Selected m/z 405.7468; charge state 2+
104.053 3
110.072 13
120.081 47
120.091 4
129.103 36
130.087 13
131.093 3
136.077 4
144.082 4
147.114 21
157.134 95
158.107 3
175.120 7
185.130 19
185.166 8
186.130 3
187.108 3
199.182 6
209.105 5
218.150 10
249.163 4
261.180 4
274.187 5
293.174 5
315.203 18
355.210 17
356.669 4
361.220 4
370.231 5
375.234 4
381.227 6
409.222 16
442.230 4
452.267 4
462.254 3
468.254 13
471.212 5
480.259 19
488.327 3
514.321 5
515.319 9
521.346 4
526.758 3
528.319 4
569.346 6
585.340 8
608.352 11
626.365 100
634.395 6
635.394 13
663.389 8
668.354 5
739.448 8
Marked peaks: 110.072 immonium H, 129.103 y(1)-H2O, 130.087 y(1)-NH3, 147.114 y(1), 157.134 a(2), 185.130 b(2), 209.105 internal HA, 218.150 y(2), 355.210 y(3), 361.220 y(7)-H2O 2+, 370.231 y(7) 2+, 409.222 internal GTLH, 569.346 y(5), 608.352 y(6)-H2O, 626.365 y(6), 739.448 y(7)
What it could be:
1) ALGTLHAK, very strong, 99%
Calculated monoisotopic mass: 809.4759 Da
Protein match: Extracellular ligand-binding receptor (DEACI_0435, A0A8S0XAH4)
Peptide ends: one end was not made by the enzyme
Order taken from the database: T4-L5

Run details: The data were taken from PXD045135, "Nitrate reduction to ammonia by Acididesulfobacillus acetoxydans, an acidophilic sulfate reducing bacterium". The sample was prepared from Acididesulfobacillus acetoxydans. Sample details: strain: DSM 29876; material: cells; medium: anoxic basal medium with glycerol and yeast extract; time: mid-exponential phase; treatment: nitrate as electron acceptor (20 mM nitrate). Peptides were produced with trypsin as the protease. MS2 spectra: HCD, acquired on Orbitrap Exploris 480.